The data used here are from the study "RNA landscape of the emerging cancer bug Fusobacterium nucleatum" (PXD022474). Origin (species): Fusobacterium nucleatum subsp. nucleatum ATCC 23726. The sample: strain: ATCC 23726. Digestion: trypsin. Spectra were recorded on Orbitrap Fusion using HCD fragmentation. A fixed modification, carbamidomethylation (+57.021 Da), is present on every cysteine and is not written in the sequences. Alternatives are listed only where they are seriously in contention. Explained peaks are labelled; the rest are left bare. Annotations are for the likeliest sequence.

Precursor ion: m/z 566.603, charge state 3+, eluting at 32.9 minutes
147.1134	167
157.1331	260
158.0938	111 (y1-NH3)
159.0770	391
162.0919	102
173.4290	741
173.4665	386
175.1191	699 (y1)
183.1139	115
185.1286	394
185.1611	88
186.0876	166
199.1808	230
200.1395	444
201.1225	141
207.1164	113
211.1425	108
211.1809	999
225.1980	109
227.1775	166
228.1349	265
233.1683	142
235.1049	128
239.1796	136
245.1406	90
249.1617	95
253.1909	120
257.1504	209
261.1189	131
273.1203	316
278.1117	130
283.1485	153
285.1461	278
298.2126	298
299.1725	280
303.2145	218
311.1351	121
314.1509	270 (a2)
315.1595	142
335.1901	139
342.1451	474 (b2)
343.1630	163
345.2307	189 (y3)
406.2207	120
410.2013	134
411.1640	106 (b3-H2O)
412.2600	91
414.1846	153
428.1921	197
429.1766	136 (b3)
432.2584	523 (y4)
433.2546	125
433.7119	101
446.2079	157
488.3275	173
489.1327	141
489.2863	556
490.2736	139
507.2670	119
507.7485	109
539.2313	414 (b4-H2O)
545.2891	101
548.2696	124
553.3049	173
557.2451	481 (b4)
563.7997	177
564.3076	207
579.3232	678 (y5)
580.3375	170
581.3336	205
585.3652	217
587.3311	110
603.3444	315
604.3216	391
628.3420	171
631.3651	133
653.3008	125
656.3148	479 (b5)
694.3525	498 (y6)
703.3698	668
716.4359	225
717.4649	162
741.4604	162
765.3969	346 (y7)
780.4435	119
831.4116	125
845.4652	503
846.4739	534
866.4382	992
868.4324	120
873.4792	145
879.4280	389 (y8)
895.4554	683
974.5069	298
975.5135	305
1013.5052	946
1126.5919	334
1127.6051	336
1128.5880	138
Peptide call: [Delta:H(2)C(2)]-EWSQVYNADFSVAR
Confidence: 90%
PTMs: an acetaldehyde adduct on the N-terminus | Matched intensity: 22% | Bond coverage: 11 of 13 | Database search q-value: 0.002 | Protein: N-acetyl sugar amidotransferase (HMPREF0397_1941, D5RFF6) | Protein positions: 240-253 | Measured neutral mass: 1696.787 Da | Residues the ladder does not order: E1-W2, V12-A13